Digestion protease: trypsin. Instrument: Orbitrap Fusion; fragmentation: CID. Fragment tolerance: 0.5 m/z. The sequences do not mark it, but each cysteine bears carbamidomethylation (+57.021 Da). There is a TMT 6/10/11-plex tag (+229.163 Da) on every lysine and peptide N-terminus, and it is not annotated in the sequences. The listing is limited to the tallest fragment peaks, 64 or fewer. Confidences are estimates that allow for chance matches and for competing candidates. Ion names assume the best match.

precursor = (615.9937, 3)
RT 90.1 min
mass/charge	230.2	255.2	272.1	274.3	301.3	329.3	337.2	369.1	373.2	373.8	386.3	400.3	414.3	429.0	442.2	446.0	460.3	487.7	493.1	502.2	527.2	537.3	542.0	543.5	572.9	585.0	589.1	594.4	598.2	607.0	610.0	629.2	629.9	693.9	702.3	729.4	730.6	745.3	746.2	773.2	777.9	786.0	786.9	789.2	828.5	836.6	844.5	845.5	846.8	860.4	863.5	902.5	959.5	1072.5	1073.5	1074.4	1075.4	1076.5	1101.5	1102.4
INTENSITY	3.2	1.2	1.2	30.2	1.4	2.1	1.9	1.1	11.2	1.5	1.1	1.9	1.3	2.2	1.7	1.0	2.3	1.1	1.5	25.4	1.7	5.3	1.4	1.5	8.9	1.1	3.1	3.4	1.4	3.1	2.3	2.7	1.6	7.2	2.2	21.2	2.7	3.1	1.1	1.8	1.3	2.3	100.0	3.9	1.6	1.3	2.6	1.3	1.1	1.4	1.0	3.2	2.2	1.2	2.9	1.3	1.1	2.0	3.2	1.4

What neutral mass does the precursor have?
1844.959 Da = 3 × (m/z − 1.00728).

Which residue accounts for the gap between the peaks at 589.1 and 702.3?
A difference of 113.2 is observed; it matches leucine or isoleucine (L/I), residue mass 113.1.

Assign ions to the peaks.
274.3 y2, 460.3 y4, 589.1 y5, 702.3 y6, 844.5 y8, 1101.5 y11, 745.3 b4, 373.2 b4²⁺, 502.2 b7²⁺, 1073.5 b8, 537.3 b8²⁺, 572.9 b9²⁺, 629.2 b10²⁺, 693.9 b11²⁺, 729.4 b12²⁺, 786.9 b13²⁺, 610.0 precursor-H2O³⁺, 746.2 b4 isotope, 845.5 y8 isotope, 1074.4 b8 isotope, 1102.4 y11 isotope

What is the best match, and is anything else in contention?
  RPFDGAEAALEADVR (confident)

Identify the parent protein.
3'-5' exonuclease domain-containing protein (PAPYR_2681, A0ABQ8UNW7), residues 586 to 600.

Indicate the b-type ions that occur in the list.
b4, b7, b8, b9, b10, b11, b12 and b13.

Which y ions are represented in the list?
y2, y4, y5, y6, y8 and y11.

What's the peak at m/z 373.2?
m/z 373.2 is b4²⁺: the first 4 residues (RPFD), charge 2+.